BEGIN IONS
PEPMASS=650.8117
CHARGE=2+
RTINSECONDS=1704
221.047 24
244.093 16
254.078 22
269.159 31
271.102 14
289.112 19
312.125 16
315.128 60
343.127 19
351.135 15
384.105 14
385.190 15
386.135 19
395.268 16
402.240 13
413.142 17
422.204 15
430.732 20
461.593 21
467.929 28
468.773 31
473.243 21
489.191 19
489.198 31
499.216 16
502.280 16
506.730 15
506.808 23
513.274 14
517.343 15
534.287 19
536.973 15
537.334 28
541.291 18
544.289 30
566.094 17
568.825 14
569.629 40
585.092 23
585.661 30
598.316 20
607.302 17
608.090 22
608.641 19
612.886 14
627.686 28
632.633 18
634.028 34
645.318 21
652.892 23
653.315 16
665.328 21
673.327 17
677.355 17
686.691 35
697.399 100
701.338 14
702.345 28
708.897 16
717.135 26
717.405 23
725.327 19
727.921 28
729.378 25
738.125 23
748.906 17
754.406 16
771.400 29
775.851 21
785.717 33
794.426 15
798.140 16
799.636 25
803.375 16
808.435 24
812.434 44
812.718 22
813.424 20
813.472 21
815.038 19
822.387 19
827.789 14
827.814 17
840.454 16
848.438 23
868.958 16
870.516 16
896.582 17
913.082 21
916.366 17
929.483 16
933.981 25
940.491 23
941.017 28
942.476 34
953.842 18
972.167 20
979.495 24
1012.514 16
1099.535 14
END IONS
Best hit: SNSAEDPFIAIH, probable, 90%
Mass error: -0.5 ppm
Explained intensity: 11%
Backbone bonds with an ion: 5 of 11
Marked peaks: 269.159 y2; 271.102 b3-H2O; 289.112 b3; 343.127 b4-NH3; 489.191 b5; 697.399 y6; 1012.514 y9; 1099.535 y10

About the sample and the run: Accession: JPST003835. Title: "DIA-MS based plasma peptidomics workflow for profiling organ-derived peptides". This one is from Mus musculus. Sample conditions: material: pancreas; extract: endogenous peptide extract. No protease step here; the peptides were measured undigested. Instrument used: timsTOF HT.